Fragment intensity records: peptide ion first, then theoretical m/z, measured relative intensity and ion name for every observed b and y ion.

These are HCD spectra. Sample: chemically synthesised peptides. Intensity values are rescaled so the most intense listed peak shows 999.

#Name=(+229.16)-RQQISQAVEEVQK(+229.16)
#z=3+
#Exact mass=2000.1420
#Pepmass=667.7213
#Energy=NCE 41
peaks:
485.785;999 b6^2+,
521.304;689 b7^2+,
504.334;629 y2,
376.276;569 y1,
603.403;380 y3,
635.359;380 b9^2+,
861.488;350 y5,
732.445;270 y4,
570.838;240 b8^2+,
699.881;220 b10^2+,
421.756;210 b5^2+,
1041.600;190 b7,
970.563;160 b6,
321.698;140 b3^2+,
842.505;120 b5,
960.556;110 y6,
514.330;80 b2,
1269.711;80 b9,
386.271;70 b1,
642.388;70 b3,
1398.754;70 b10,
378.240;60 b4^2+,
1031.593;60 y7,
257.669;50 b2^2+,
755.473;50 b4,
1140.669;50 b8,
749.415;20 b11^2+,
813.444;20 b12^2+,
1246.684;20 y9,
193.639;10 b1^2+,
252.671;10 y2^2+,
1159.652;10 y8

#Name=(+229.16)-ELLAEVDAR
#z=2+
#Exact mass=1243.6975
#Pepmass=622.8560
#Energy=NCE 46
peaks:
246.156;999 y2,
359.213;430 b1,
175.119;410 y1,
472.297;310 b2,
585.381;230 b3,
656.418;150 b4,
785.461;90 b5,
460.251;30 y4,
361.183;20 y3,
660.331;20 y6,
773.415;20 y7,
886.499;20 y8,
999.556;10 b7

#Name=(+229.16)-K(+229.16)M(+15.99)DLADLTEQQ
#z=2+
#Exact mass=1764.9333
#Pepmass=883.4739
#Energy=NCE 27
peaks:
810.439;999 b10^2+,
574.823;559 b6^2+,
746.410;539 b9^2+,
681.889;250 b8^2+,
631.365;190 b7^2+,
275.135;160 y2,
849.490;150 b3,
147.076;110 y1,
1148.639;100 b6,
1491.813;90 b9,
1261.723;80 b7,
1033.612;70 b5,
505.225;60 y4,
618.309;60 y5,
917.457;60 y8,
517.309;50 b5^2+,
1362.770;50 b8,
587.428;40 b1,
404.178;30 y3,
962.575;30 b4,
733.336;20 y6,
804.373;20 y7,
734.464;10 b2,
1619.871;10 b10

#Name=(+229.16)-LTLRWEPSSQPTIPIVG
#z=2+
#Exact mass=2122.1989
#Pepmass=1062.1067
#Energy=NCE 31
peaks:
869.988;999 b13^2+,
813.446;979 b12^2+,
385.245;440 y4,
714.396;280 b10^2+,
975.057;270 b15^2+,
1427.784;140 b10,
1738.969;140 b13,
918.514;130 b14^2+,
1028.609;130 b6,
1024.591;90 b16^2+,
762.922;80 b11^2+,
175.108;50 y2,
696.429;50 y7,
343.254;40 b1,
498.329;30 y5,
713.487;30 b4,
1625.885;30 b12,
288.192;20 y3,
650.367;20 b9^2+,
1299.726;20 b9,
444.302;10 b2,
899.566;10 b5

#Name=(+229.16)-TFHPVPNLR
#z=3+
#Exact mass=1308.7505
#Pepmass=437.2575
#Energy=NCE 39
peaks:
499.299;999 y4,
478.286;669 b2,
331.218;390 b1,
615.345;390 b3,
695.420;210 y6,
175.119;150 y1,
308.176;120 b3^2+,
598.367;80 y5,
250.153;50 y4^2+,
402.246;50 y3,
288.203;40 y2,
356.703;20 b4^2+

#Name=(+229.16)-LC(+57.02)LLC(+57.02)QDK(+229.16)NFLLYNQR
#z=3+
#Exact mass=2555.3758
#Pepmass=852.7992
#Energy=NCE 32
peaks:
712.914;999 y9^2+,
175.119;333 y1,
343.254;333 b1,
932.515;333 b11^2+,
1132.569;333 b7,
503.285;250 b2,
616.369;250 b3,
729.453;250 b4,
802.439;250 b9^2+,
875.973;250 b10^2+,
989.057;250 b12^2+,
1107.572;250 y15^2+,
580.284;166 y4,
693.368;166 y5,
745.417;166 b8^2+,
806.452;166 y6,
914.472;166 y12^2+,
1191.639;166 b15^2+,
417.220;83 y3,
953.520;83 y7,
971.014;83 y13^2+,
1067.563;83 y8

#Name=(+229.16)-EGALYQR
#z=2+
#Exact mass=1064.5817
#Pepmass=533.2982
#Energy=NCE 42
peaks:
600.355;999 b4,
487.271;979 b3,
175.119;929 y1,
707.383;350 y6,
763.419;270 b5,
416.234;200 b2,
359.213;160 b1,
303.178;80 y2,
466.241;70 y3,
579.325;70 y4,
650.362;30 y5